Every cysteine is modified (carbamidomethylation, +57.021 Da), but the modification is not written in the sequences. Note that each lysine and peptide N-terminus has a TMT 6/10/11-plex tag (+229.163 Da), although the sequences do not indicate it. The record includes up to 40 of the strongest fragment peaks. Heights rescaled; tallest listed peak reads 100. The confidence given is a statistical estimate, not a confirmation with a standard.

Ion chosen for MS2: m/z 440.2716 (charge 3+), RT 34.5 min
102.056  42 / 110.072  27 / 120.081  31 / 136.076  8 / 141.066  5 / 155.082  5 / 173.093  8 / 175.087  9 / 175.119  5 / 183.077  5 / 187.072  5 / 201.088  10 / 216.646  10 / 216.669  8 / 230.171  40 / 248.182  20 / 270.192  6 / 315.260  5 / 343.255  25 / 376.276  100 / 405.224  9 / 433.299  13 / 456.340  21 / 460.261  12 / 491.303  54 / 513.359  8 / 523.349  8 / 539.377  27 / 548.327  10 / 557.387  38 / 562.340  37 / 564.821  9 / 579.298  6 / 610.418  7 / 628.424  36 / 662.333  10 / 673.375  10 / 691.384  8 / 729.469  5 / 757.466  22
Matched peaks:
y1	376.276
y2	491.303
y3	562.340
y4	691.384
b1	343.255
b2	456.340
b3	557.387
b4	628.424
b5	757.466
y4-H2O	673.375
b3-H2O	539.377
b4-H2O	610.418
a1	315.260
a5	729.469
int. TA-H2O	155.082
int. TA	173.093
int. AE-H2O	183.077
int. AD	187.072
int. AE	201.088
E immonium	102.056
cleaved tag	230.171
Best candidate: LLTAEADK 99%
Molecular formula: C53[13C]8H105N11[15N]2O18
Monoisotopic mass: 1317.7910 Da
Precursor error: +1.5 ppm
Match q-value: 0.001
Protein: Pleiotropic regulator 1 (Plrg1, Q9WUC8)
Organism: Rattus norvegicus

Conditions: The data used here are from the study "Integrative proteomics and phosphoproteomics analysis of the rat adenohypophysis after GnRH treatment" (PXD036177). Species: Rattus norvegicus. Sample conditions: material: adenohypophysis; multiplexed conditions: negative control and GnRH (gonadorelin) treated. The protein sample was treated with trypsin for digestion. Instrument and fragmentation method: Q Exactive HF, HCD.